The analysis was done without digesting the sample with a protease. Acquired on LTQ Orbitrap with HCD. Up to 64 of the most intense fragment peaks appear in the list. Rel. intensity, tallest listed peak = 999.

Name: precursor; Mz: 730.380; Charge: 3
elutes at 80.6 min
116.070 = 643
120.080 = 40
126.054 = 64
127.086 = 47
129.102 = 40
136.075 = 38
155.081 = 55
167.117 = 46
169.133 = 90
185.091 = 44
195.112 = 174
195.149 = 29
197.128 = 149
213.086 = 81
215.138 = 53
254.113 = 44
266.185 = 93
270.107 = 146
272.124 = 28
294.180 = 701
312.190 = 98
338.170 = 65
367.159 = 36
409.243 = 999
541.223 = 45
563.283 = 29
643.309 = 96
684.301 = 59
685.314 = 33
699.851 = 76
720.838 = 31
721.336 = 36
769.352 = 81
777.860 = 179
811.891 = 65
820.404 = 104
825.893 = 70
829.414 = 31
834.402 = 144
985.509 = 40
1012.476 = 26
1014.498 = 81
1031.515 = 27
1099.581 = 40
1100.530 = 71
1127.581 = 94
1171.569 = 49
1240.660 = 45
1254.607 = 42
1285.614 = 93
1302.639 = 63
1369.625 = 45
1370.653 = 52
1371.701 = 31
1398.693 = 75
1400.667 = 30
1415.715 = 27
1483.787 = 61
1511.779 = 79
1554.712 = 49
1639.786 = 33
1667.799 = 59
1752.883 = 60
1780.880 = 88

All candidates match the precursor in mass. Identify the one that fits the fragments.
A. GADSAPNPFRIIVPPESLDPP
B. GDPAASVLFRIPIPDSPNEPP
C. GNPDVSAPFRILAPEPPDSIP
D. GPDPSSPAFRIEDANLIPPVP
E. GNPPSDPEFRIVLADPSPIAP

The answer is D. Matched b and y ions stand at 1 for A, 2 for B, 1 for C, 19 for D and 1 for E.

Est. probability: 99%
Ions assigned:
- 116.070: y1
- 215.138: y2
- 312.190: y3
- 409.243: y4
- 155.081: b2
- 270.107: b3
- 367.159: b4
- 541.223: b6
- 1012.476: b10
- 563.283: b11^2+
- 1254.607: b12
- 1369.625: b13
- 685.314: b13^2+
- 720.838: b14^2+
- 1554.712: b15
- 777.860: b15^2+
- 1667.799: b16
- 834.402: b16^2+
- 1780.880: b17
- 197.128: y2-H2O
- 294.180: y3-H2O
- 769.352: b15-NH3^2+
- 825.893: b16-NH3^2+
- 127.086: a2
- 1752.883: a17
- 167.117: internal-PP-CO
- 185.091: internal-PS
- 195.112: internal-PP
- 213.086: internal-PD
- 254.113: internal-PSS-H2O
- 272.124: internal-PSS
- 120.080: immonium F
- 721.336: b14^2+ isotope